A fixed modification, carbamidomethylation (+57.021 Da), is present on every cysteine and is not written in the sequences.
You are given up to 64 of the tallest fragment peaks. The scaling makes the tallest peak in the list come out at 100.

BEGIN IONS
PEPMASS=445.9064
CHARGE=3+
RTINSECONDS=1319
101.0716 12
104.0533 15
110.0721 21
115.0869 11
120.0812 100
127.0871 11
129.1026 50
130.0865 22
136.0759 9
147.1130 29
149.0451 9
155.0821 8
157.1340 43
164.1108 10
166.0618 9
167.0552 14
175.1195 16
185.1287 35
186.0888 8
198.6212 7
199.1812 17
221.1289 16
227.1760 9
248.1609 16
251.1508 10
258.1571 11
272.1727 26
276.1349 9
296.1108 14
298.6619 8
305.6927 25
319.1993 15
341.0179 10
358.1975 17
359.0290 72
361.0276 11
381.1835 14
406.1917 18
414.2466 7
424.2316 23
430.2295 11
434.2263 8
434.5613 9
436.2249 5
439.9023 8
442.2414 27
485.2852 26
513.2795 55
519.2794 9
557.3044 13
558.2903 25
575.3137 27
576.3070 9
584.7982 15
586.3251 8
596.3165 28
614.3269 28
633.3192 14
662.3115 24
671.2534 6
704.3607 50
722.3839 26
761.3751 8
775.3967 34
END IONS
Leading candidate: RTPSATFQQATK 0.99
Molecular formula: C57H94N18O19; Calculated mass: 1334.6943 Da; Matched intensity: 46%; Backbone bonds with an ion: 8 of 11; Source protein: Histone-lysine N-methyltransferase 2A (KMT2A, Q03164); Position in protein: 258-269; Taxon: Homo sapiens
What each peak is: Q immonium 101.0716, F immonium 120.0812, y_1-H2O 129.1026, y_1-NH3 130.0865, y_1 147.1130, y_2 248.1609, b_2 258.1571, internal-FQ 276.1349, b_6-H2O²⁺ 298.6619, y_3 319.1993, a_4 414.2466, b_4-H2O 424.2316, y_4-NH3 430.2295, b_8-H2O²⁺ 436.2249, parent-H2O³⁺ 439.9023, b_4 442.2414, a_5 485.2852, b_5 513.2795, y_5-H2O 557.3044, y_5-NH3 558.2903, y_5 575.3137, b_6-H2O 596.3165, b_6 614.3269, y_6 722.3839

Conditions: Source species: Homo sapiens. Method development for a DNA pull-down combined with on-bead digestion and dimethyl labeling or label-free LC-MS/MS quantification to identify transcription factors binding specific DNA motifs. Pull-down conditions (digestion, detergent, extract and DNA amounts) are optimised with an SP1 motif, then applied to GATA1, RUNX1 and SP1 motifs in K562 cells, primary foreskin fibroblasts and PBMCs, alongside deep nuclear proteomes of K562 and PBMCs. Experimental condition: treatment: SP1 motif DNA; method: label-free; digestion: trypsin and LysC. Digestion enzyme: trypsin. Method used for fragmentation: HCD.